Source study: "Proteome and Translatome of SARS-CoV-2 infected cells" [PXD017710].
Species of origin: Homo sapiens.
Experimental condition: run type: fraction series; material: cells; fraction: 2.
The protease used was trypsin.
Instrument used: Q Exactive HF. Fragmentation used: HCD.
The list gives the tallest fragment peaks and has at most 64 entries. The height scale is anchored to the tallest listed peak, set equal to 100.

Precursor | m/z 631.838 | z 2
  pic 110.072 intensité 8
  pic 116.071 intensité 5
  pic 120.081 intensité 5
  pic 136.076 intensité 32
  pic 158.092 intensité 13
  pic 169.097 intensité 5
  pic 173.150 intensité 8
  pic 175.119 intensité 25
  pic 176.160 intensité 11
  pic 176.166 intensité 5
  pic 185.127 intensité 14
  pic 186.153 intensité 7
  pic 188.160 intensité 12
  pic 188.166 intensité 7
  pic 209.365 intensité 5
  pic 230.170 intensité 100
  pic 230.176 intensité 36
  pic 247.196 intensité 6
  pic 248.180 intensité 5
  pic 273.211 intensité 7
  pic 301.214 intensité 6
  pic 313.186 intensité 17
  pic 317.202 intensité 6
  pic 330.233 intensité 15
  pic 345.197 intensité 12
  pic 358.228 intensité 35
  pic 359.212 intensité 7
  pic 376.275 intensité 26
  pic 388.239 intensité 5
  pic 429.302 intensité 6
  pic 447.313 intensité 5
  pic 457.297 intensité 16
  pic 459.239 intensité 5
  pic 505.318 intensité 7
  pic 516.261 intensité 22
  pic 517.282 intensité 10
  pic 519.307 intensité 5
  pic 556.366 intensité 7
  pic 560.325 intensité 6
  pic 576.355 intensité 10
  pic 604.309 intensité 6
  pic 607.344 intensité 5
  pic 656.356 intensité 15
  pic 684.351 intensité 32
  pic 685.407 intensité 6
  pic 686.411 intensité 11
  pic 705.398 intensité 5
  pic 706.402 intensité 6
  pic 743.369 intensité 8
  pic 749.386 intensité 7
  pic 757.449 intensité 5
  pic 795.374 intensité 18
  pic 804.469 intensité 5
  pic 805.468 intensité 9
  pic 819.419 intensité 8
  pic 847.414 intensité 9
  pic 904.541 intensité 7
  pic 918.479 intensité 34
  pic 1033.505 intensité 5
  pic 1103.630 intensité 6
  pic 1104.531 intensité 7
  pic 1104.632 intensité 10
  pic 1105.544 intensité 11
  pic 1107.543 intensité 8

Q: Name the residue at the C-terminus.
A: R (arginine).

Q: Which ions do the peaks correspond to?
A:
- y1, 175.119
- y9, 918.479
- b1, 345.197
- b3, 459.239
- b4, 516.261
- b6, 684.351
- b7, 847.414
- y1-NH3, 158.092
- a1, 317.202
- a6, 656.356
- a7, 819.419
- immonium Y, 136.076
- intact tag, 230.170

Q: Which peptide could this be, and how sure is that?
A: [TMT6plex]-N[Deamidated]GGGPAYQLR (secure, 99%)